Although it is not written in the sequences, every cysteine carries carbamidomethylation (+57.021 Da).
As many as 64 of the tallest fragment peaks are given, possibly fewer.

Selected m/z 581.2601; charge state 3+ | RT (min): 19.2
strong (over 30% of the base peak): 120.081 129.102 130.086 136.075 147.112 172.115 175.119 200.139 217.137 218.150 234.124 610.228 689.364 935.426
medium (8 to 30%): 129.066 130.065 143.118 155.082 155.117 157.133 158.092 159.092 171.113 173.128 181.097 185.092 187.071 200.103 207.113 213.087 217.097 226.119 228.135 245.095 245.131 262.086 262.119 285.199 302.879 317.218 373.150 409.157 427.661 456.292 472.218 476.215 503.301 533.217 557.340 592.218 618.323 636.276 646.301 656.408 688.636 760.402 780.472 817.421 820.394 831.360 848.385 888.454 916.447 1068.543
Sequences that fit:
1. NFM(ox)NSPM(ox)AQADWVAK - 99%
Mods: oxidation on M3 and oxidation on M7
Elemental formula: C75H112N20O24S2
Intensity explained: 45%
Bond coverage: 11 of 14
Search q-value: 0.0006
From protein: Myosin-11 (Myh11, O08638)
Fragment ions: 120.081 -> immonium F | 129.102 -> y1-H2O | 130.086 -> y1-NH3 | 147.112 -> y1 | 159.092 -> immonium W | 200.139 -> y2-H2O | 218.150 -> y2 | 234.124 -> a2 | 245.095 -> b2-NH3 | 262.119 -> b2 | 317.218 -> y3 | 373.150 -> int. ADW | 409.157 -> b3 | 472.218 -> int. ADWV | 503.301 -> y4 | 592.218 -> b5-H2O | 610.228 -> b5 | 618.323 -> y5 | 689.364 -> y6 | 817.421 -> y7 | 888.454 -> y8 | 1068.543 -> y10-CH4SO

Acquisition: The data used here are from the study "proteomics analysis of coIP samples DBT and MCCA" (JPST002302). The sample was prepared from Mus musculus. Experimental condition: genotype: wild type; treatment: IgG control pull-down. Protease: trypsin. Acquisition: HCD on Q Exactive.